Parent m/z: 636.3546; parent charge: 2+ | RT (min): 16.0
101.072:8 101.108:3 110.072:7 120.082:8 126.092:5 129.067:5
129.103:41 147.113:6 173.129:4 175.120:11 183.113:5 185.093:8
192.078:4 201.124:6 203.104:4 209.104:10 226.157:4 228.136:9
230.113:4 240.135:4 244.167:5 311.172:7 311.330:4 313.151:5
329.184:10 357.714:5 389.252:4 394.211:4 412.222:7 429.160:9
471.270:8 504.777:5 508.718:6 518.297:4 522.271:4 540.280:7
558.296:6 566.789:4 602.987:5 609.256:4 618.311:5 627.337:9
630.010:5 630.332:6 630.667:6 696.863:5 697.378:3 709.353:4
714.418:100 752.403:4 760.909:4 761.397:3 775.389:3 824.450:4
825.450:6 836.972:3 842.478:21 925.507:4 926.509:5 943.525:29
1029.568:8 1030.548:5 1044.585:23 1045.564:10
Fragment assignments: a2 101.07, b2 129.07, internal-VT-CO 173.13, y1 175.12, internal-VT-H2O 183.11, internal-TT-H2O 185.09, internal-VT 201.12, internal-TT 203.10, b3 228.14, internal-TQ 230.11, b4-H2O 311.17, b4 329.18, y6++ 357.71, y3 389.25, b5-H2O 412.22, y4 518.30, b6-H2O 540.28, b6 558.30, y6 714.42, y7-NH3 825.45, y7 842.48, y8-H2O 925.51, y8-NH3 926.51, y8 943.53, y9 1044.59
First choice: AGVTTQPVELTR, high
Mods: none; Formula: C54H94N16O19; Calculated mass: 1270.6881 Da; Backbone bonds with an ion: 8 of 11; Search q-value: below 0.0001; From protein: 4Fe-4S ferredoxin-type, iron-sulphur binding domain protein (DEACI_1475, A0A8S0WFA1); Residues: 409-420; Taxon: Acididesulfobacillus acetoxydans; Neutral mass: 1270.695 Da; Residues whose order the peaks leave open: A1-G2, P7-V8, L10-T11

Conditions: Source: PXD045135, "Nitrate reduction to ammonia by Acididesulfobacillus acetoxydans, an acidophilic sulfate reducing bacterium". The sample is from Acididesulfobacillus acetoxydans. Cells sonicated, proteins reduced, alkylated, captured by protein aggregation capture, trypsin digested, C8 cleanup; nanoLC EASY-nLC1000 C18 50 min gradient, Orbitrap Exploris 480 DDA, MaxQuant LFQ. Digestion enzyme: trypsin. Fragmentation: HCD; instrument: Orbitrap Exploris 480.